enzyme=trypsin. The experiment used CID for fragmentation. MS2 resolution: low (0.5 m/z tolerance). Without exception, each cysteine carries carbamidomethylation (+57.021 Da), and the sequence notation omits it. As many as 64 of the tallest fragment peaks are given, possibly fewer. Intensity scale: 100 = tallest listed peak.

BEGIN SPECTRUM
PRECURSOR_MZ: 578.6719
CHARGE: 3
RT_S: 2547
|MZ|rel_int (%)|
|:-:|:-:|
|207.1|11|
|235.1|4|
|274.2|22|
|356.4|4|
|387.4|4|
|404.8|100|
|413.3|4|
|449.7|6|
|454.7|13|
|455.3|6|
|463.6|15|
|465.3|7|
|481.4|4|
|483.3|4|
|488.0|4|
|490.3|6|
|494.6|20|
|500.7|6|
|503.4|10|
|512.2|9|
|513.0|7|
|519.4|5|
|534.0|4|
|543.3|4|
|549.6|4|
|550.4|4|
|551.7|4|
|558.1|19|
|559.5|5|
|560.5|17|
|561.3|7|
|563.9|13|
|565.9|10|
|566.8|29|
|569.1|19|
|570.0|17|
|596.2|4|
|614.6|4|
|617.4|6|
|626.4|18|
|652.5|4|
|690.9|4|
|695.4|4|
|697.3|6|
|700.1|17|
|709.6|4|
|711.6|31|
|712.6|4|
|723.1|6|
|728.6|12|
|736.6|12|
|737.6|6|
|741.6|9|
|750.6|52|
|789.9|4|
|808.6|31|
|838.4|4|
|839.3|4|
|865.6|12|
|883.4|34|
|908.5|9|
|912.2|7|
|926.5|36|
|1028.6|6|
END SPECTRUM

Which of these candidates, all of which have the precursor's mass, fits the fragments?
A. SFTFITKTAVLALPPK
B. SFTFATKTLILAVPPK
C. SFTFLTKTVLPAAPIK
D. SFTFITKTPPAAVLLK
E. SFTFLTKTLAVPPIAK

Which one? D, SFTFITKTPPAAVLLK. Matching b and y ions: 17 for A, 7 for B, 18 for C, 22 for D and 16 for E.

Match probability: 0.99
What each peak is:
m/z 207.1: a2
m/z 235.1: b2
m/z 404.8: y8^2
m/z 463.6: b8^2
m/z 465.3: b4-H2O
m/z 483.3: b4
m/z 503.4: b9-H2O^2
m/z 512.2: b9^2
m/z 519.4: y10^2
m/z 543.3: y5
m/z 614.6: y6
m/z 626.4: y12^2
m/z 697.3: b6
m/z 700.1: y13^2
m/z 711.6: y7
m/z 712.6: y7 M+1
m/z 741.6: y14-H2O^2
m/z 750.6: y14^2
m/z 808.6: y8
m/z 908.5: b8-H2O
m/z 926.5: b8